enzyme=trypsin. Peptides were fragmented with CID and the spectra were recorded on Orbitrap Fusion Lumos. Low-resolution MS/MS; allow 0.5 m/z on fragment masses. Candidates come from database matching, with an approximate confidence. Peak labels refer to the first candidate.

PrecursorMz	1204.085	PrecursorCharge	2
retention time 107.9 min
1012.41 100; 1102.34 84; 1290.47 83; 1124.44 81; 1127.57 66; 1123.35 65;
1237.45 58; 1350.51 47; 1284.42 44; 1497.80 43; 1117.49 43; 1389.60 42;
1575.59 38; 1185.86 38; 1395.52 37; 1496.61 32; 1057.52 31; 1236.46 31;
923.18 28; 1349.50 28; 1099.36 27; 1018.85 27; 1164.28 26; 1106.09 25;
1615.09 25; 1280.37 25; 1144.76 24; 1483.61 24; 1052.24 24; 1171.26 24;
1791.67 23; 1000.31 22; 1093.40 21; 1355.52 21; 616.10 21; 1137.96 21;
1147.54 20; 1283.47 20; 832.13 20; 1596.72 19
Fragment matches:
y6+ 616.10
b9+ 832.13
b10-H2O+ 1000.31
y10+ 1012.41
y19++ 1018.85
b11-H2O+ 1099.36
b11+ 1117.49
y11+ 1127.57
b12+ 1280.37
y12+ 1290.47
y13+ 1389.60
b13+ 1395.52
y14+ 1575.59
b17+ 1791.67
Sequence: VVTASDSN[+0.9840]GWVYDPEGIDVAALK (likely)